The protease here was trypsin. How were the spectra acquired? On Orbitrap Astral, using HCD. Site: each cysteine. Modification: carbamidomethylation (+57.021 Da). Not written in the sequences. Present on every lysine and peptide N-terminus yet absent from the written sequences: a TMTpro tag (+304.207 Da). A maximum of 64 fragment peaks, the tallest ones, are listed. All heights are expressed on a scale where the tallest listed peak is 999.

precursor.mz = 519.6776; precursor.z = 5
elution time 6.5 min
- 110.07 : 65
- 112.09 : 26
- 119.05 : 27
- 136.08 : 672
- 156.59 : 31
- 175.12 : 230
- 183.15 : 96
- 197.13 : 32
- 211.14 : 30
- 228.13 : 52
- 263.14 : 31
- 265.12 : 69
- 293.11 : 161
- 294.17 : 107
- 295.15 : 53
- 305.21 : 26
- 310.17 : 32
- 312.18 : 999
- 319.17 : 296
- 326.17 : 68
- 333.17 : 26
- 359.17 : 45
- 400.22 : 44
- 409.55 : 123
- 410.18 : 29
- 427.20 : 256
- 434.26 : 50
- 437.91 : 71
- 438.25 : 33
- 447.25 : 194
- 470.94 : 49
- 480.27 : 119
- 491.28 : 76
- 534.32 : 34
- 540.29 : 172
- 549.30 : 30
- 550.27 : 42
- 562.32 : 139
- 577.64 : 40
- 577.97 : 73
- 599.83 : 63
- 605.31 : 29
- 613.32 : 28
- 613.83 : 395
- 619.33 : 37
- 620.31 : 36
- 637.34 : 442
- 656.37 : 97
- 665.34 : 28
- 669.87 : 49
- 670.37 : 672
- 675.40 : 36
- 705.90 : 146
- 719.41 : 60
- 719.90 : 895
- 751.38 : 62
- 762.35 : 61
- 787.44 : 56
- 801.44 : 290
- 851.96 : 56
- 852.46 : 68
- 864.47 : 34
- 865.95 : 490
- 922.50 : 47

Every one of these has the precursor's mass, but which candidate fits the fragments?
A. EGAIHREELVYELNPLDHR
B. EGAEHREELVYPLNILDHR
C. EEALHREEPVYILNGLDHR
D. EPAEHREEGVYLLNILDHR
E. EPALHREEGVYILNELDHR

A = EGAIHREELVYELNPLDHR. Looking at matched b and y ions, we get 24 for A, 9 for B, 6 for C, 8 for D and 6 for E.

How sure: confident
Marked peaks: 110.07 is immonium H | 112.09 is immonium R-NH3 | 136.08 is immonium Y | 156.59 is y(2)++ | 175.12 is y(1) | 183.15 is int PL-CO | 211.14 is int PL | 228.13 is int LN | 263.14 is int VY | 265.12 is int YE-CO | 293.11 is int YE | 294.17 is y(2)-H2O | 295.15 is y(2)-NH3 | 305.21 is cleaved tag | 310.17 is y(5)-H2O++ | 312.18 is y(2) | 319.17 is y(5)++ | 326.17 is int PLD | 409.55 is b(8)+++ | 410.18 is y(3)-NH3 | 427.20 is y(3) | 434.26 is b(1) | 447.25 is b(9)+++ | 480.27 is b(10)+++ | 491.28 is b(2) | 534.32 is a(3) | 540.29 is y(4) | 549.30 is b(7)++ | 562.32 is b(3) | 577.64 is b(12)+++ | 577.97 is b(12)+++ 13C | 605.31 is b(8)-NH3++ | 613.83 is b(8)++ | 619.33 is y(5)-H2O | 620.31 is y(5)-NH3 | 637.34 is y(5) | 670.37 is b(9)++ | 675.40 is b(4) | 719.90 is b(10)++ | 751.38 is y(6) | 801.44 is b(11)++ | 864.47 is y(7) | 865.95 is b(12)++ | 922.50 is b(13)++